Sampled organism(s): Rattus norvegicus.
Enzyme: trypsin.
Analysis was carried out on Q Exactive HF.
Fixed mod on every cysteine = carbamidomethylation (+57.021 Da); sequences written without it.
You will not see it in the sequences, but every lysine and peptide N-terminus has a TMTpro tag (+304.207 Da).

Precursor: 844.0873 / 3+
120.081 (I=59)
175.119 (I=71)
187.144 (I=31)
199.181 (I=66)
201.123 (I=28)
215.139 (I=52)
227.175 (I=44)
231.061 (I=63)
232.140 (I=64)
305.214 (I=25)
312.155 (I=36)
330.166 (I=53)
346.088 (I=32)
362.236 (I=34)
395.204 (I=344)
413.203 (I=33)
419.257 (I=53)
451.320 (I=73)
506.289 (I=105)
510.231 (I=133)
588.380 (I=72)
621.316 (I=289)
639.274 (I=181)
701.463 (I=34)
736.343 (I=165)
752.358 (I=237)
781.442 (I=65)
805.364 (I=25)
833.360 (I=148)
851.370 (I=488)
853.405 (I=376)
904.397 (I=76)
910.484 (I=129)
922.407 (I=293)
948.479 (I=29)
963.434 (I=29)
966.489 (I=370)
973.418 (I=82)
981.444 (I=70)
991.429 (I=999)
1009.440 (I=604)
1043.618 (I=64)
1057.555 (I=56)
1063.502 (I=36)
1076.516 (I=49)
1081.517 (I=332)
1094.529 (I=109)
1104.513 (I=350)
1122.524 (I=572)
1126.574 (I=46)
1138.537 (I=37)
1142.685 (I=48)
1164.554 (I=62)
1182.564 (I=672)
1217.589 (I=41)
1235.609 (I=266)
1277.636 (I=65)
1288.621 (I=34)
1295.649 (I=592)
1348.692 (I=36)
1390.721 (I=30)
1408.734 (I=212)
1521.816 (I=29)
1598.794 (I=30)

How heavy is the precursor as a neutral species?
From (m/z − 1.00728) × 3 we get 2529.240 Da.

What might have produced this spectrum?
GGSDN(deam)DASLIITDLTLEDYGR
Confidence: 99%
Also possible: none in contention

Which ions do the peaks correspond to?
- y1, 175.119
- int(IT-CO), 187.144
- int(LI-CO), 199.181
- int(SL), 201.123
- int(IT), 215.139
- int(LI), 227.175
- int(DN(deam)), 231.061
- y2, 232.140
- whole tag, 305.214
- int(ITD-H2O), 312.155
- int(ITD), 330.166
- int(DN(deam)D), 346.088
- b1, 362.236
- y3, 395.204
- b2, 419.257
- b3, 506.289
- y4, 510.231
- b4, 621.316
- y5, 639.274
- b5, 736.343
- y6, 752.358
- b6-H2O, 833.360
- b6, 851.370
- y7, 853.405
- b7-H2O, 904.397
- b7, 922.407
- y8-H2O, 948.479
- y8, 966.489
- a8, 981.444
- b8-H2O, 991.429
- b8, 1009.440
- y9-H2O, 1063.502
- y9, 1081.517
- a9, 1094.529
- b9-H2O, 1104.513
- b9, 1122.524
- y10-H2O, 1164.554
- y10, 1182.564
- b10-H2O, 1217.589
- b10, 1235.609
- y11-H2O, 1277.636
- y11, 1295.649
- b11, 1348.692
- y12-H2O, 1390.721
- y12, 1408.734
- y13, 1521.816

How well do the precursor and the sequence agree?
The calculated m/z equals 844.0875; accordingly, the error equals -0.2 ppm.